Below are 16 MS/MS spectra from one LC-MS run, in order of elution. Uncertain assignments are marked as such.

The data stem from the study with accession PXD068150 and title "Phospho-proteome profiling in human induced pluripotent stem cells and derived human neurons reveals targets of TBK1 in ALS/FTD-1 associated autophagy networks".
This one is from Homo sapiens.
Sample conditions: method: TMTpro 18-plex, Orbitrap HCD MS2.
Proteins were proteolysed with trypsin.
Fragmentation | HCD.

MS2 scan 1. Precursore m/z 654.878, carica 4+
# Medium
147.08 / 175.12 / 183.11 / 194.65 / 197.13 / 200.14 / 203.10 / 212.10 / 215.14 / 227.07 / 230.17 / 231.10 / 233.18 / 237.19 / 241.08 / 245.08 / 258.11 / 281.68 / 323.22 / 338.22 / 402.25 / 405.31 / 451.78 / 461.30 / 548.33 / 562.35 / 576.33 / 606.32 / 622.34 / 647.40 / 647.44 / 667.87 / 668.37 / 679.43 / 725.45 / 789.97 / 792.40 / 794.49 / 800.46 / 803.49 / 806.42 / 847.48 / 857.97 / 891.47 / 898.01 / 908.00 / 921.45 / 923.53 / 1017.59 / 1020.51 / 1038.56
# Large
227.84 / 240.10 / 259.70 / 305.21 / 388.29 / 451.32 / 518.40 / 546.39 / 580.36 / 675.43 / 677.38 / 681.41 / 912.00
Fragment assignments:
451.32: y1 +K(+304.21)
580.36: y2 +E
681.41: y3 +T
794.49: y4 +I
923.53: y5 +E
1038.56: y6 +D
800.46: y8++ +K(+304.21)E
857.97: y9++ +D
546.39: b2 +K(+304.21)I
675.43: b3 +E
338.22: b3++
803.49: b4 +Q
402.25: b4++
451.78: b5++ +V
1017.59: b6 +D
725.45: b7++ +K(+304.21)
789.97: b8++ +E
847.48: b9++ +D
912.00: b10++ +E
562.35: y2-H2O
281.68: y2-H2O++
405.31: a1
518.40: a2
647.44: a3
197.13: internal IT-H2O
203.10: internal TE-CO
215.14: internal IT
227.07: internal ED-H2O
231.10: internal TE
240.10: internal EQ-H2O
245.08: internal ED
258.11: internal EQ
548.33: internal DK(+304.21)
647.40: internal VDK(+304.21)
677.38: internal DK(+304.21)E
792.40: internal DK(+304.21)ED
806.42: internal K(+304.21)EDE
305.21: cleaved tag
Match: K(+304.21)IEQVDK(+304.21)EDEITEK(+304.21) (confidence 90%) / (+304.21)-KIEQVDK(+304.21)EDEITEK(+304.21) (confidence 5%)
Too few site-determining ions to place the modification firmly.

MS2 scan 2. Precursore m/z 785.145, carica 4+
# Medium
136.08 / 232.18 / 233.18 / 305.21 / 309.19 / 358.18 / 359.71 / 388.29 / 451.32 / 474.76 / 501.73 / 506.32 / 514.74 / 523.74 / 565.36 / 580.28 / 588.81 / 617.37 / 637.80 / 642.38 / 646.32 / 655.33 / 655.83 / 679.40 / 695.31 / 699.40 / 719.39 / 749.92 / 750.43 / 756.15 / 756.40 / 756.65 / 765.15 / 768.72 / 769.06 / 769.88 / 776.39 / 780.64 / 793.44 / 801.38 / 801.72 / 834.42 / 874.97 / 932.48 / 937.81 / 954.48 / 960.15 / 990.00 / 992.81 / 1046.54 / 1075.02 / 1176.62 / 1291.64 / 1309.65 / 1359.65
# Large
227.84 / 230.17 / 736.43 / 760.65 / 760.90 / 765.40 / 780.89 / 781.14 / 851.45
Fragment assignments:
451.32: y1 +K(+304.21)
565.36: y2 +N
679.40: y3 +N
851.45: y5 +N(+0.98)G
642.38: y6++ +K(+304.21)
699.40: y7++ +N
749.92: y8++ +T
793.44: y9++ +S
874.97: y10++ +Y
932.48: y11++ +D
990.00: y12++ +D
1046.54: y13++ +L
736.43: b4
523.74: b6++ +T(+79.97)E
580.28: b7++ +L
637.80: b8++ +D
695.31: b9++ +D
801.38: b15+++
834.42: y5-NH3
617.37: b3-H2O
309.19: b3-H2O++
719.39: b4-NH3
359.71: b4-H2O++
474.76: b6-H3PO4++
514.74: b6-H2O++
1176.62: b8-H3PO4
588.81: b8-H3PO4++
1291.64: b9-H3PO4
646.32: b9-H3PO4++
760.65: precursor-H3PO4++++
780.64: precursor-H2O++++
780.89: precursor-NH3++++
136.08: Imm-Y
305.21: cleaved tag
750.43: y8++ 13C
760.90: precursor-H3PO4++++ 13C
781.14: precursor-NH3++++ 13C
801.72: b15+++ 13C
Match: (+304.21)-SRSTT(+79.97)ELDDYSTNK(+304.21)N(+0.98)GNNK(+304.21) (confidence 90%)

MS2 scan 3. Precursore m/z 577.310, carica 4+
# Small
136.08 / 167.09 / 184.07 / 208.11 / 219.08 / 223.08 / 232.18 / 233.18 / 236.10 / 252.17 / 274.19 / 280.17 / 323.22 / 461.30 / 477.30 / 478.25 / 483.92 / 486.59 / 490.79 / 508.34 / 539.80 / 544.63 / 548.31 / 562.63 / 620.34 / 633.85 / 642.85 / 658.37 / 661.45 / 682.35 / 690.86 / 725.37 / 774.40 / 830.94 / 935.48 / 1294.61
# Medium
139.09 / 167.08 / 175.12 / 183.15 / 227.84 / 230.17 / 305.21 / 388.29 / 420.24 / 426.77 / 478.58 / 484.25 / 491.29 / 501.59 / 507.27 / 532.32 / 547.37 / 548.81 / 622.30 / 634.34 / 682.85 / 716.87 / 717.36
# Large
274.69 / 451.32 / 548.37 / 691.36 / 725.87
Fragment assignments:
451.32: y1 +K(+304.21)
548.37: y2 +P
274.69: y2++
661.45: y3 +L
420.24: b1 +(+304.21)-D
426.77: b2++ +K(+304.21)
491.29: b3++ +E
548.81: b4++ +N(+0.98)
634.34: b6++ +GN
691.36: b7++ +N
935.48: y11-NH3++
539.80: b4-H2O++
682.35: b7-H2O++
682.85: b7-NH3++
725.87: b8-H3PO4++
774.40: b9-H3PO4++
830.94: b10-H3PO4++
305.21: cleaved tag
Match: (+304.21)-DK(+304.21)EN(+0.98)GNNS(+79.97)PLPK(+304.21) (confidence 75%) / (+304.21)-DK(+304.21)ENGNN(+0.98)S(+79.97)PLPK(+304.21) (confidence 10%) / (+304.21)-DK(+304.21)ENGN(+0.98)NS(+79.97)PLPK(+304.21) (confidence 10%)

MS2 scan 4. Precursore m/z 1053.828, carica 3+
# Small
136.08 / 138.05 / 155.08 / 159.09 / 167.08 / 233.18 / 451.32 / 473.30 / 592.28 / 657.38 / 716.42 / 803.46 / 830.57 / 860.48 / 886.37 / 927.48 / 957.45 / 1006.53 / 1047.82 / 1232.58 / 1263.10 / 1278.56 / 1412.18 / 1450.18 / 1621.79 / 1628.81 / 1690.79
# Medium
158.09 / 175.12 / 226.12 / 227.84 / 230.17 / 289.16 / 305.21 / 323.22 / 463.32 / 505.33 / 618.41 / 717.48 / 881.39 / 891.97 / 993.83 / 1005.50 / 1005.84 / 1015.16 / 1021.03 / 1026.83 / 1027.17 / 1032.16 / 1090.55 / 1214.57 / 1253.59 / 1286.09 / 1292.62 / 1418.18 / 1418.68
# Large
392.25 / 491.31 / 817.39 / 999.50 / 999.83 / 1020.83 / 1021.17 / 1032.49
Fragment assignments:
175.12: y1 +R
289.16: y3 +GG
881.39: y9
392.25: b1 +(+304.21)-S
491.31: b2 +V
716.42: b4 +PQ
803.46: b5 +S
860.48: b6 +G
657.38: b10++
891.97: b14++
927.48: b15++ +A
158.09: y1-NH3
592.28: y6-CH4SO
817.39: y9-CH4SO
1278.56: y13-H3PO4
473.30: b2-H2O
1090.55: b18-H3PO4++
463.32: a2
1020.83: precursor-H3PO4+++
1032.16: precursor-CH4SO+++
1047.82: precursor-NH3+++
226.12: internal PGA
136.08: Imm-Y
159.09: Imm-W
305.21: cleaved tag
1021.17: precursor-H3PO4+++ 13C
1032.49: precursor-CH4SO+++ 13C
Match: (+304.21)-SVPQSGPTVRPQEDAWAS(+79.97)PGAYGM(+15.99)GGR at M+1 (confidence 90%)

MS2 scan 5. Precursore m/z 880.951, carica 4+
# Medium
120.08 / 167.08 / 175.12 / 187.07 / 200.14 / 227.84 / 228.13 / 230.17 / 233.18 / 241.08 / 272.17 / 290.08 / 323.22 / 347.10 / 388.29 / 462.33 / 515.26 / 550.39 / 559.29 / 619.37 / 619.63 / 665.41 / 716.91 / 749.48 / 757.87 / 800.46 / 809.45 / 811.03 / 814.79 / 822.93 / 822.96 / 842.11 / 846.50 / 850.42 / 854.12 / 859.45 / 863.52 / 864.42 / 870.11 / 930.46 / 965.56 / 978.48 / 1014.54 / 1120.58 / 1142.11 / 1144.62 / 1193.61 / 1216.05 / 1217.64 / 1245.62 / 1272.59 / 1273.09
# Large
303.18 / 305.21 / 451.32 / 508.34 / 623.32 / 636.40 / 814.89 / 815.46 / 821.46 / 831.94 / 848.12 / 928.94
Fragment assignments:
451.32: y1 +K(+304.21)
508.34: y2 +G
636.40: y3 +Q
749.48: y4 +L
863.52: y5 +N
559.29: b6++
1245.62: b7 +Q
623.32: b7++
757.87: b10++ +PGD
814.89: b11++ +N
864.42: b12++ +V
928.94: b13++ +E
619.63: b13+++
978.48: b14++ +V
1216.05: b18++
811.03: b18+++
1272.59: b19++ +L
619.37: y3-NH3
846.50: y5-NH3
1217.64: a7
347.10: internal C(+57.02)EG
120.08: Imm-F
305.21: cleaved tag
1273.09: b19++ 13C
Match: (+304.21)-EREHNFQPGDNVEVC(+57.02)EGELINLQGK(+304.21) at M+1 (confidence 99%)

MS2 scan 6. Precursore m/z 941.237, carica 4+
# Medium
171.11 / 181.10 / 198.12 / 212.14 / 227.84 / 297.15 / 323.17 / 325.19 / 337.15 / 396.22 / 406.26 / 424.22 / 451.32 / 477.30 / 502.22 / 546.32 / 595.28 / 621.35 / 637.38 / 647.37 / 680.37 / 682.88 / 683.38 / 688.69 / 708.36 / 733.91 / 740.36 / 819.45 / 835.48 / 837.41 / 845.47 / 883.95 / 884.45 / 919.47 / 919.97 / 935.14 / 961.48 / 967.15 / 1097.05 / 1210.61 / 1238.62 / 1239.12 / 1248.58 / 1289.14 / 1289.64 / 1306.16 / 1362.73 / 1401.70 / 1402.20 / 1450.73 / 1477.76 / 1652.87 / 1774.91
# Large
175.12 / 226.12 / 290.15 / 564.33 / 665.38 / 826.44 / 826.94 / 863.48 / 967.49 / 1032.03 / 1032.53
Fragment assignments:
175.12: y1 +R
290.15: y2 +D
502.22: y4 +PD
682.88: y12++
826.44: y15++ +GET
883.95: y16++ +N(+0.98)
919.47: y17++ +A
1032.03: y19++ +PQ
1238.62: y24++
1289.14: y25++ +T
1401.70: y27++ +PQ
967.15: y28+++ +P
406.26: b1 +(+304.21)-T
477.30: b2 +A
564.33: b3 +S
665.38: b4 +T
863.48: b6 +PT
546.32: b3-H2O
647.37: b4-H2O
845.47: b6-H2O
637.38: a4
835.48: a6
171.11: internal GL
198.12: internal PQ-CO
226.12: internal PQ
297.15: internal PQA
323.17: internal PPQ
325.19: internal PQV
396.22: internal PQVA
424.22: internal TPPQ
683.38: y12++ 13C
826.94: y15++ 13C
884.45: y16++ 13C
919.97: y17++ 13C
1032.53: y19++ 13C
1239.12: y24++ 13C
1289.64: y25++ 13C
Match: (+304.21)-TASTPTPPQTGGGLEPQAN(+0.98)GETPQVAVIVRPDDR (confidence 90%)

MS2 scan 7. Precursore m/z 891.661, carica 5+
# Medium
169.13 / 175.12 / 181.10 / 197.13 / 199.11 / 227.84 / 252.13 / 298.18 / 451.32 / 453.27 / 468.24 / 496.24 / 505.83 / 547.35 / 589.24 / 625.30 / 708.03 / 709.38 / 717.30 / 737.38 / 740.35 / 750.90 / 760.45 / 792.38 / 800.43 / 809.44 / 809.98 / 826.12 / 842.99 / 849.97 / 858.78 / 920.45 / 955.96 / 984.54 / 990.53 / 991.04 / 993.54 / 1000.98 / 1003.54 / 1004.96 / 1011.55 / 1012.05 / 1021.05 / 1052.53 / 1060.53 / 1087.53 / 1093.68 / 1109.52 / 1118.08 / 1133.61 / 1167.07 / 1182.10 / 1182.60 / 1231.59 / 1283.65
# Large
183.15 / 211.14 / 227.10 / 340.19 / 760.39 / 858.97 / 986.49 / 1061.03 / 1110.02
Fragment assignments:
175.12: y1 +R
760.39: y7
986.49: y9 +PE
1087.53: y10 +T
1283.65: y12 +PV
505.83: b4++
709.38: b7++ +T(+79.97)PE
809.44: b9++ +TV
858.97: b10++ +V
993.54: b13++ +PTA
1093.68: b5-H3PO4
547.35: b5-H3PO4++
750.90: b8-H2O++
760.45: b9-H3PO4++
800.43: b9-H2O++
809.98: b10-H3PO4++
849.97: b10-H2O++
984.54: b13-H2O++
298.18: internal VPT
340.19: internal PEL
468.24: internal PELQ
496.24: internal PTAPE
589.24: internal PSTSTD
Match: (+304.21)-SSVK(+304.21)T(+79.97)PETVVPTAPELQPSTSTDQPVTPEPTSQATR at M+2 (confidence 75%) / (+304.21)-SS(+79.97)VK(+304.21)TPETVVPTAPELQPSTSTDQPVTPEPTSQATR at M+2 (confidence 5%)
Too few site-determining ions to place the modification firmly.

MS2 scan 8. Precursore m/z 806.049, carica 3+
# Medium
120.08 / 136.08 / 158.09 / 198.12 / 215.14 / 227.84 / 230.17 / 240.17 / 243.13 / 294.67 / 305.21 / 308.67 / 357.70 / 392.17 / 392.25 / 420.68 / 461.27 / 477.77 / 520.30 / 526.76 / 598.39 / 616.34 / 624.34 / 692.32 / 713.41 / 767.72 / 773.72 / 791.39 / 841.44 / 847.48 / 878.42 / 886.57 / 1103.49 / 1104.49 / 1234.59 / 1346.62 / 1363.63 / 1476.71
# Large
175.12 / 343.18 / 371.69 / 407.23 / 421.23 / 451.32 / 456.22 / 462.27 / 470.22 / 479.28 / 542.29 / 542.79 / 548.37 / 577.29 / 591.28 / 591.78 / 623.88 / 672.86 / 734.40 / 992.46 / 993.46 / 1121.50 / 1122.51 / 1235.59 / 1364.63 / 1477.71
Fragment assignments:
175.12: y1 +R
462.27: y4 +LSS
577.29: y5 +D
692.32: y6 +D
791.39: y7 +V
878.42: y8 +S
992.46: y9 +N
1121.50: y10 +E
1234.59: y11 +I
1363.63: y12 +E
1476.71: y13 +L
392.25: b1 +(+304.21)-S
479.28: b2 +S
616.34: b3 +H
308.67: b3++
392.17: b4++ +S(+79.97)
420.68: b5++ +G
470.22: b6++ +V
526.76: b7++ +L
591.28: b8++ +E
158.09: y1-NH3
1103.49: y10-H2O
461.27: b2-H2O
343.18: b4-H3PO4++
371.69: b5-H3PO4++
841.44: b6-H3PO4
421.23: b6-H3PO4++
477.77: b7-H3PO4++
542.29: b8-H3PO4++
215.14: internal LE-CO
243.13: internal LE
305.21: cleaved tag
542.79: b8-H3PO4++ 13C
591.78: b8++ 13C
993.46: y9 13C
1104.49: y10-H2O 13C
1122.51: y10 13C
1235.59: y11 13C
1364.63: y12 13C
1477.71: y13 13C
Match: (+304.21)-SSHS(+79.97)GVLEIENSVDDLSSR at M+1 (confidence 99%)

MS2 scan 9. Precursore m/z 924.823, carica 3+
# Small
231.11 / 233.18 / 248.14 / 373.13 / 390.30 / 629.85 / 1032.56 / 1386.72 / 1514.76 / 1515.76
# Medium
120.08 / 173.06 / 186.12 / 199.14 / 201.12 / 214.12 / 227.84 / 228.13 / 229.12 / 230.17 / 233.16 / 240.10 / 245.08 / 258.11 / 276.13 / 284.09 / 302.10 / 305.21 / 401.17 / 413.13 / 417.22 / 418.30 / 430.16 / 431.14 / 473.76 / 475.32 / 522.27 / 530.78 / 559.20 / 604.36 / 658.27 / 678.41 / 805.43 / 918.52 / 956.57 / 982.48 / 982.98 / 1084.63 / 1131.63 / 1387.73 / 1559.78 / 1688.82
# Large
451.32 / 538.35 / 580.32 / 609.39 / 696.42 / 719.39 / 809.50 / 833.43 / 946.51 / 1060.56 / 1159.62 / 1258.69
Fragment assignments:
451.32: y1 +K(+304.21)
538.35: y2 +S
609.39: y3 +A
696.42: y4 +S
809.50: y5 +I
956.57: y6 +F
1084.63: y7 +Q
1514.76: y11
418.30: b1 +(+304.21)-L
475.32: b2 +G
604.36: b3 +E
719.39: b4 +D
833.43: b5 +N
946.51: b6 +I
1060.56: b7 +N
1159.62: b8 +V
1258.69: b9 +V
1387.73: b10 +E
1559.78: b12 +GN(+0.98)
1688.82: b13 +E
678.41: y4-H2O
390.30: a1
805.43: a5
918.52: a6
1032.56: a7
1131.63: a8
1386.72: precursor++
173.06: internal GN(+0.98)
186.12: internal NV-CO
199.14: internal VV
201.12: internal IS
214.12: internal NV
228.13: internal NI
229.12: internal VE
240.10: internal EQ-H2O
245.08: internal ED
248.14: internal QF-CO
258.11: internal EQ
276.13: internal QF
284.09: internal GED-H2O
302.10: internal GED
373.13: internal N(+0.98)EQ
401.17: internal VEGN(+0.98)
430.16: internal GN(+0.98)EQ
431.14: internal EGN(+0.98)E
120.08: Imm-F
305.21: cleaved tag
1515.76: y11 13C
Match: (+304.21)-LGEDNINVVEGN(+0.98)EQFISASK(+304.21) (confidence 95%)

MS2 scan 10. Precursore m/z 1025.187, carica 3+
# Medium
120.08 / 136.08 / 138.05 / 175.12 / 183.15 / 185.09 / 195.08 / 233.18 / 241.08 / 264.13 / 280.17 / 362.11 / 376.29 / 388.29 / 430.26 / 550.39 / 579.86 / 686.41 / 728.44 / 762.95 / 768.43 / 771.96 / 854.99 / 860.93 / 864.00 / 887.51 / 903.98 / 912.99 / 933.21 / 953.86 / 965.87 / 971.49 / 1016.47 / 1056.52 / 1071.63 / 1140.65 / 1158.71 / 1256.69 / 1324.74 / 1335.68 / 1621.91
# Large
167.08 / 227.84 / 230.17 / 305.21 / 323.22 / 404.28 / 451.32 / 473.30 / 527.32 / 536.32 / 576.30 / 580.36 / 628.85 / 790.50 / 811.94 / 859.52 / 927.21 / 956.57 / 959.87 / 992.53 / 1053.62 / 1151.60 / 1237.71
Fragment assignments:
451.32: y1 +K(+304.21)
580.36: y2 +E
790.50: y4 +PL
1151.60: y7 +PPS(+79.97)
576.30: y7++
1335.68: y9 +PS
404.28: b1 +(+304.21)-V
859.52: y5-H3PO4
430.26: y5-H3PO4++
956.57: y6-H3PO4
1053.62: y7-H3PO4
527.32: y7-H3PO4++
1140.65: y8-H3PO4
1237.71: y9-H3PO4
1324.74: y10-H3PO4
1621.91: y13-H3PO4
473.30: b2-H3PO4
1256.69: b6-H3PO4
628.85: b6-H3PO4++
860.93: b10-H2O++
912.99: b12-H3PO4++
376.29: a1
992.53: precursor-H3PO4+++
167.08: internal PS-H2O
185.09: internal PS
362.11: internal PPS(+79.97)
305.21: cleaved tag
Match: (+304.21)-VS(+79.97)PSK(+304.21)S(+79.97)PSLSPSPPS(+79.97)PLEK(+304.21) (confidence 90%) / (+304.21)-VS(+79.97)PS(+79.97)K(+304.21)SPSLSPSPPS(+79.97)PLEK(+304.21) (confidence 5%)
Too few site-determining ions to place the modification firmly.

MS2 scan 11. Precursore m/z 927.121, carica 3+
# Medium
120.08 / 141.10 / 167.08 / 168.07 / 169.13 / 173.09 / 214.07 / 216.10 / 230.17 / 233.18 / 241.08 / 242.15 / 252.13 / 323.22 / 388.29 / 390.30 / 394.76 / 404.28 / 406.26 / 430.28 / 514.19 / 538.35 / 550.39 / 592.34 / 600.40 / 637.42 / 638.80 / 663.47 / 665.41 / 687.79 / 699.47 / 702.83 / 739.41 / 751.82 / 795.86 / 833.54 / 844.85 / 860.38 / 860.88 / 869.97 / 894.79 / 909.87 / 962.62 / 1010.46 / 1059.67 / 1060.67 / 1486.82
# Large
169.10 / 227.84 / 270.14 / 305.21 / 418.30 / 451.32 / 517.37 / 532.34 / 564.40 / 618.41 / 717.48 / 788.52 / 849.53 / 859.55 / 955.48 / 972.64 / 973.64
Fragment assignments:
451.32: y1 +K(+304.21)
564.40: y2 +I
663.47: y3 +V
849.53: y5 +GE
962.62: y6 +L
406.26: b1 +(+304.21)-T
592.34: b2 +W
739.41: b3 +F
955.48: b5 +TD
687.79: b8++ +HS(+79.97)D
751.82: b10++ +AG
844.85: b12++ +AD
638.80: b8-H3PO4++
702.83: b10-H3PO4++
795.86: b12-H3PO4++
860.38: b13-H3PO4++
120.08: Imm-F
305.21: cleaved tag
860.88: b13-H3PO4++ 13C
Match: (+304.21)-TWFTDHS(+79.97)DAGADELGEVIK(+304.21) (confidence 90%) / (+304.21)-TWFT(+79.97)DHSDAGADELGEVIK(+304.21) (confidence 10%)
Too few site-determining ions to place the modification firmly.

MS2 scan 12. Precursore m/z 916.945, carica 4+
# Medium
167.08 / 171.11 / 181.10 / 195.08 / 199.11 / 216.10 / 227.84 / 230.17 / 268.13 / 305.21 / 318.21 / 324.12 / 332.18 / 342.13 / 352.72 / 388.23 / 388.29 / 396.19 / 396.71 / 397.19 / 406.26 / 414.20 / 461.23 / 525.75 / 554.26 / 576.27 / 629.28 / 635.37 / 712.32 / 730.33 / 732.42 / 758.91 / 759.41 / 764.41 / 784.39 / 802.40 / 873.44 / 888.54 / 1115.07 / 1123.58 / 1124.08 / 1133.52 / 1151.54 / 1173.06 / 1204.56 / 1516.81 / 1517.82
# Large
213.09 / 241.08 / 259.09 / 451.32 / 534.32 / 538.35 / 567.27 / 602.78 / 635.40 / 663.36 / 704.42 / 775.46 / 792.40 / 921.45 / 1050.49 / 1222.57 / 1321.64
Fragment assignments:
451.32: y1 +K(+304.21)
663.36: b3 +(+304.21)-QET
792.40: b4 +E
921.45: b5 +E
1050.49: b6 +E
534.32: a2
635.37: a3
764.41: a4
305.21: cleaved tag
Match: (+304.21)-QETEEELIENDYRVS(+79.97)TS(+79.97)K(+304.21)IT(+79.97)K(+304.21) (confidence 20%) / (+304.21)-QETEEELIENDYRVS(+79.97)T(+79.97)SK(+304.21)IT(+79.97)K(+304.21) (confidence 10%) / (+304.21)-QETEEELIENDYRVST(+79.97)S(+79.97)K(+304.21)IT(+79.97)K(+304.21) (confidence 10%) / (+304.21)-QETEEELIENDY(+79.97)RVSTS(+79.97)K(+304.21)IT(+79.97)K(+304.21) (confidence 10%)
Too few site-determining ions to place the modification firmly.

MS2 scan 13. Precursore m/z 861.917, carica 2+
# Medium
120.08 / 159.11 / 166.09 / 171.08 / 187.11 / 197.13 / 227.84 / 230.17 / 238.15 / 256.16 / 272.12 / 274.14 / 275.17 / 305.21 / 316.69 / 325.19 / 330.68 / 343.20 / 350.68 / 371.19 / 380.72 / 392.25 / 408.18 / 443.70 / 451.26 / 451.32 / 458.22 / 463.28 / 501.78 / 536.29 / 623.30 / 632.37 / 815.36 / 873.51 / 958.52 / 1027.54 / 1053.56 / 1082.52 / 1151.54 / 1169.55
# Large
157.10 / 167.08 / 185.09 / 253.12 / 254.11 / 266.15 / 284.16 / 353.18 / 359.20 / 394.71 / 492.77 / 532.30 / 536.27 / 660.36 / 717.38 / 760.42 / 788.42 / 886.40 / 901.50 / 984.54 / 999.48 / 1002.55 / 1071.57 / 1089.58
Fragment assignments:
166.09: y1 +F
253.12: y2 +S
536.27: y5 +PSV
623.30: y6 +S
392.25: b1 +(+304.21)-S
463.28: b2 +A
815.36: b5 +S(+79.97)QG
886.40: b6 +A
999.48: b7 +L
532.30: b3-H3PO4
660.36: b4-H3PO4
717.38: b5-H3PO4
788.42: b6-H3PO4
901.50: b7-H3PO4
1002.55: b8-H3PO4
1082.52: b8-H2O
1089.58: b9-H3PO4
1169.55: b9-H2O
254.11: internal SPS-H2O
266.15: internal PSV-H2O
272.12: internal SPS
274.14: internal SVS
284.16: internal PSV
343.20: internal GALT
371.19: internal SPSV
120.08: Imm-F
305.21: cleaved tag
Match: (+304.21)-SAS(+79.97)QGALTSPSVSF (confidence 85%)

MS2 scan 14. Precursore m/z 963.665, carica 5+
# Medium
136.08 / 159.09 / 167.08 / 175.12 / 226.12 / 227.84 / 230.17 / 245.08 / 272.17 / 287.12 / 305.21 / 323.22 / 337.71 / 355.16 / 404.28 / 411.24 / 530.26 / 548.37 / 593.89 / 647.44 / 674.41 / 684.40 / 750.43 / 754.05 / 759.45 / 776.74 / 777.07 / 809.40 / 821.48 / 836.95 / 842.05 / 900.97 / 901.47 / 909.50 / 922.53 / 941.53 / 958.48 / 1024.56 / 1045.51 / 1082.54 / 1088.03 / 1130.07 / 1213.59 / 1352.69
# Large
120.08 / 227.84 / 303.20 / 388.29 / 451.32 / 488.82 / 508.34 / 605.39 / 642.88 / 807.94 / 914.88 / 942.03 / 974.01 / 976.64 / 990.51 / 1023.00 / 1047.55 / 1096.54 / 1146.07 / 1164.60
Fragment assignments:
451.32: y1 +K(+304.21)
508.34: y2 +G
605.39: y3 +P
303.20: y3++
842.05: y16+++
404.28: b1 +(+304.21)-V
642.88: b6++
750.43: b8++ +TN
807.94: b9++ +D
900.97: b11++ +GE
958.48: b12++ +D
1023.00: b13++ +E
1096.54: b14++ +F
1146.07: b15++ +V
674.41: y4-H3PO4
337.71: y4-H3PO4++
821.48: y5-H3PO4
411.24: y5-H3PO4++
922.53: y6-H3PO4
1213.59: y16-H3PO4++
976.64: b4-H3PO4
488.82: b4-H3PO4++
593.89: b6-H3PO4++
684.40: b7-H2O++
909.50: b12-H3PO4++
974.01: b13-H3PO4++
1047.55: b14-H3PO4++
1088.03: b14-NH3++
245.08: internal ED
120.08: Imm-F
136.08: Imm-Y
305.21: cleaved tag
901.47: b11++ 13C
Match: (+304.21)-VK(+304.21)AS(+79.97)PITNDGEDEFVPS(+79.97)DGLDK(+304.21)DEYTFS(+79.97)PGK(+304.21) (confidence 70%) / (+304.21)-VK(+304.21)AS(+79.97)PITNDGEDEFVPSDGLDK(+304.21)DEY(+79.97)TFS(+79.97)PGK(+304.21) (confidence 25%)
Too few site-determining ions to place the modification firmly.

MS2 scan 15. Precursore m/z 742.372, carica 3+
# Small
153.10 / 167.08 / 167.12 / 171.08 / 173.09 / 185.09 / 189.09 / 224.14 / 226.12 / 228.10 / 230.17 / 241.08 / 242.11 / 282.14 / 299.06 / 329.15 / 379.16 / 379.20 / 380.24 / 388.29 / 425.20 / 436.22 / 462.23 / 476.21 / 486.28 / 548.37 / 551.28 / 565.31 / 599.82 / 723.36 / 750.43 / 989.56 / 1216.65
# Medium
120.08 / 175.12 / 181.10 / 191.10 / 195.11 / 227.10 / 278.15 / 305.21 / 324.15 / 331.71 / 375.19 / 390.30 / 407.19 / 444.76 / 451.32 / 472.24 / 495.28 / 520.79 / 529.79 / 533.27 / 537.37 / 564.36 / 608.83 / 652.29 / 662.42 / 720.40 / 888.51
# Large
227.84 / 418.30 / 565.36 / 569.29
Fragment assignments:
191.10: y2 +TA
375.19: y4 +PS
472.24: y5 +P
569.29: y6 +P
418.30: b1 +(+304.21)-I
565.36: b2 +F
662.42: b3 +P
888.51: b5 +PE
989.56: b6 +T
173.09: y2-H2O
551.28: y6-H2O
723.36: y8-H2O
1216.65: b9-H3PO4
390.30: a1
537.37: a2
167.08: internal PS-H2O
167.12: internal PP-CO
171.08: internal ST-H2O
185.09: internal PS
189.09: internal ST
195.11: internal PP
227.10: internal PE
282.14: internal PPS
324.15: internal PPE
379.20: internal PPPS
425.20: internal PPET
120.08: Imm-F
305.21: cleaved tag
Match: (+304.21)-IFPPETS(+79.97)ASVAATPPPSTA (confidence 95%)

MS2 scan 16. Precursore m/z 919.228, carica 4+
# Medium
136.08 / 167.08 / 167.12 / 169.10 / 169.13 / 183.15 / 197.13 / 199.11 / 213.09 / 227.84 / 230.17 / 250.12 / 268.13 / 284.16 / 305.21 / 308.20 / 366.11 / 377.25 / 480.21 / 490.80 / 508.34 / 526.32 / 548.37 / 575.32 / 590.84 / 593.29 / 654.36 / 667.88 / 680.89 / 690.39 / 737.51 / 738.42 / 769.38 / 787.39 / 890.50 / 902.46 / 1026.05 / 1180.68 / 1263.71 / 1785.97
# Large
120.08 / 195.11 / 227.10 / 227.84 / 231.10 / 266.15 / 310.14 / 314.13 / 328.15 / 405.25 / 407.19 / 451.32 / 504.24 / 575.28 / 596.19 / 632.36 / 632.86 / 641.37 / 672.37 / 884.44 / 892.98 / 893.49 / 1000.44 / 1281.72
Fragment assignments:
231.10: y2 +PD
596.19: y5 +PST(+79.97)
1000.44: y9
737.51: b1 +(+304.21)-K(+304.21)
490.80: b3++ +QD
526.32: b4++ +A
1180.68: b5 +E
590.84: b5++
1281.72: b6 +T
641.37: b6++
738.42: b8++ +PP
892.98: b11++ +PPD
213.09: y2-H2O
314.13: y3-H3PO4
902.46: y9-H3PO4
1263.71: b6-H2O
632.36: b6-H2O++
680.89: b7-H2O++
266.15: internal PPA
308.20: internal PPL
310.14: internal PPD
328.15: internal ETP
366.11: internal PST(+79.97)
405.25: internal PPPL
407.19: internal PPPD
504.24: internal PPPPD
575.28: internal PPDPPA
593.29: internal PPAPET
305.21: cleaved tag
632.86: b6-H2O++ 13C
893.49: b11++ 13C
Match: (+304.21)-K(+304.21)QDAETPPPPDPPAPETLLAPPPLPST(+79.97)PD (confidence 85%)